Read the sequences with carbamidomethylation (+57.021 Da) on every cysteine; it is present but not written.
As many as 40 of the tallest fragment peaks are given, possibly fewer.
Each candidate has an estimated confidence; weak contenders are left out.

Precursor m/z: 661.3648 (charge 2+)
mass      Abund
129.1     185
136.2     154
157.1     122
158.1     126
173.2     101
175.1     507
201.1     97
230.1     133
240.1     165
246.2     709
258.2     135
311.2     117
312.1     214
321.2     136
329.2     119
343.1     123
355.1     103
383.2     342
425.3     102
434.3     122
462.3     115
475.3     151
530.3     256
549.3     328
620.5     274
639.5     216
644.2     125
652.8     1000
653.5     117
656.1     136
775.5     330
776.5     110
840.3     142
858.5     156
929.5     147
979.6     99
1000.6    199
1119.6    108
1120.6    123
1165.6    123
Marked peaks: y1+ +R (175.1) | y5+ (639.5) | y9+ (979.6) | y11+ +GE (1165.6) | b3+ +RGE (343.1) | y1-H2O+ (157.1) | y1-NH3+ (158.1) | y2-NH3+ (321.2) | b4-NH3+ (383.2) | a1+ (129.1) | a11+ (1119.6) | parent-H2O++ (652.8) | imm Y (136.2)
Call: RGEGIGLTTVYR
ID confidence: 90%
Modified residues: none | Elemental formula: C57H96N18O18 | Monoisotopic mass: 1320.7150 Da | Matched intensity: 40% | Cleavages seen: 4 of 11 | Organism: Mycolicibacterium smegmatis | Measured neutral mass: 1320.715 Da | Residues the ladder does not order: G2-E3, G4-L7, T8-Y11

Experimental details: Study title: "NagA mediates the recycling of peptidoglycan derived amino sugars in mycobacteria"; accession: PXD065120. Sample organism: Mycolicibacterium smegmatis. The enzyme used for digestion was trypsin. Source instrument: Orbitrap Fusion. MS2 resolution: low (0.5 m/z tolerance).